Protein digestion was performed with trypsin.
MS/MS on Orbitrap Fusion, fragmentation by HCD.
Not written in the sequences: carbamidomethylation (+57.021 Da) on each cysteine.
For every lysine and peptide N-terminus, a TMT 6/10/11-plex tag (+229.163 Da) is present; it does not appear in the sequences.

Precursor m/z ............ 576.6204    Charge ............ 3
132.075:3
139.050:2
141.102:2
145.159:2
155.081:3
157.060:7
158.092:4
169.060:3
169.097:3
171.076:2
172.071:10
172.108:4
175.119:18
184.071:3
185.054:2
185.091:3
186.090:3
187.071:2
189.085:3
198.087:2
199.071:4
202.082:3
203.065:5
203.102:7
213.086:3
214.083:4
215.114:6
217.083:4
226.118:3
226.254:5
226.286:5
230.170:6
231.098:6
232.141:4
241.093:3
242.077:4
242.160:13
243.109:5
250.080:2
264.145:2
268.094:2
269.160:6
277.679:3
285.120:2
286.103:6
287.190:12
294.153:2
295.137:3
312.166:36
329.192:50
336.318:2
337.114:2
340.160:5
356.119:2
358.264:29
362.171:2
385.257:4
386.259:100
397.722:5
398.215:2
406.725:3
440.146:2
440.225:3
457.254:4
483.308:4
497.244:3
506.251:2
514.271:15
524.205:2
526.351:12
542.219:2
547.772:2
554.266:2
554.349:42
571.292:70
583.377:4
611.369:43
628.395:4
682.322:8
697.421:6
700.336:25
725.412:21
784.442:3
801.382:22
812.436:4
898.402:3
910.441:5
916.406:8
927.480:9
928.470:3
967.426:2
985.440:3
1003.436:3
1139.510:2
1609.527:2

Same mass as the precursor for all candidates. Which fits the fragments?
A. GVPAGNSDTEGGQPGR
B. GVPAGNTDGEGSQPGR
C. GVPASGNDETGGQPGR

A; GVPAGNSDTEGGQPGR.

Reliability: very high, 99%
Fragment matches: 141.102: internal PA-CO; 155.081: internal PG; 158.092: y(1)-NH3; 169.060: internal EG-H2O; 169.097: internal PA; 172.071: internal GN; 175.119: y(1); 184.071: internal NS-H2O; 185.054: internal SD-H2O; 187.071: internal EG; 189.085: internal DT-CO; 199.071: internal DT-H2O; 202.082: internal NS; 203.065: internal SD; 203.102: internal TE-CO; 213.086: internal TE-H2O; 215.114: y(2)-NH3; 217.083: internal DT; 226.118: internal QP; 230.170: intact tag; 231.098: internal TE; 232.141: y(2); 243.109: internal AGN; 287.190: b(1); 312.166: y(3)-NH3; 329.192: y(3); 340.160: internal PAGN; 358.264: a(2); 386.259: b(2); 440.225: y(4)-NH3; 457.254: y(4); 483.308: b(3); 497.244: y(5)-NH3; 514.271: y(5); 526.351: a(4); 542.219: internal PAGNSD; 554.266: y(6)-NH3; 554.349: b(4); 571.292: y(6); 583.377: a(5); 611.369: b(5); 682.322: y(7)-H2O; 697.421: a(6); 700.336: y(7); 725.412: b(6); 801.382: y(8); 812.436: b(7); 898.402: y(9)-H2O; 910.441: b(8)-NH3; 916.406: y(9); 927.480: b(8); 985.440: y(10)-H2O; 1003.436: y(10)